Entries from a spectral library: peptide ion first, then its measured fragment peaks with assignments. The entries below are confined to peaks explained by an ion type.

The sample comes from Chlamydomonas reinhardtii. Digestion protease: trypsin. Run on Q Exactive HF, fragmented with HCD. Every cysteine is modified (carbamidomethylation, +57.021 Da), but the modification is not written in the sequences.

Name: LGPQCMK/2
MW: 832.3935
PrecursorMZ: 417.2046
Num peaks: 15
101.071 36 imm Q
129.102 63 y1-H2O
130.087 25 y1-NH3
143.118 54 a2
147.113 54 y1
171.113 33 b2
278.149 22 y2
323.636 12 y5-NH3++
332.151 100 y5++
386.149 19 internal PQC
438.183 47 y3
549.217 21 y4-NH3
566.244 35 y4
663.293 28 y5
720.313 70 y6
Assignment confidence: almost certain, 99%